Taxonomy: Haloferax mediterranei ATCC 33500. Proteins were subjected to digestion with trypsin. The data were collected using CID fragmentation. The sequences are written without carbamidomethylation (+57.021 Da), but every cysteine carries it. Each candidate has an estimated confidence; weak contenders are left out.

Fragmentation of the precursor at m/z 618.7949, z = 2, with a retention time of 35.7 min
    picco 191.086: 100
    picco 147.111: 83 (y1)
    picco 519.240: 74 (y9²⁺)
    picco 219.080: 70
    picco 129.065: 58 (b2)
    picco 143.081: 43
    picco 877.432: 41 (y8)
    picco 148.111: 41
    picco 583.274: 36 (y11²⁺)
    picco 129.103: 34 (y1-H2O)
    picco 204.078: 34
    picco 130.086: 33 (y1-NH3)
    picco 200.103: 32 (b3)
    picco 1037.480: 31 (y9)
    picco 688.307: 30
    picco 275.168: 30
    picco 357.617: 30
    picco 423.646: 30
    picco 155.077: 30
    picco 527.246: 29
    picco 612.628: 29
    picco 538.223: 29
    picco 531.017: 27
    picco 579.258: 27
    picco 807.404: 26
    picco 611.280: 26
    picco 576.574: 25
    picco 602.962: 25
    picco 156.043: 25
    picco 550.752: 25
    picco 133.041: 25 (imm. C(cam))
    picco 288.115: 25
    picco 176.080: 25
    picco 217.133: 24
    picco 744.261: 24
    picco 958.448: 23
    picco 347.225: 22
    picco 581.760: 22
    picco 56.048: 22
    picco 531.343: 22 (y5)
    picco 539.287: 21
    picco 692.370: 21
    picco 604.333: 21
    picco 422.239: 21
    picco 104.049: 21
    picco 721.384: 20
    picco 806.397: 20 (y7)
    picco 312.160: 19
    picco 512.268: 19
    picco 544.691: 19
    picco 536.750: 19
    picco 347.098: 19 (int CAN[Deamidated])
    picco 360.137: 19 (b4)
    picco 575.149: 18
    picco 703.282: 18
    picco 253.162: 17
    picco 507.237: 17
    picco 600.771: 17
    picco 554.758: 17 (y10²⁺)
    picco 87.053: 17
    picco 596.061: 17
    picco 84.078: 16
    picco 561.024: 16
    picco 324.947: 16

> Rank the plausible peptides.
AGACAN[Deamidated]CASILK 0.90

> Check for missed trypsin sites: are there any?
No.

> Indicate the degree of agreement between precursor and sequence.
Since the calculated m/z is 618.7892, the error works out to +9.2 ppm.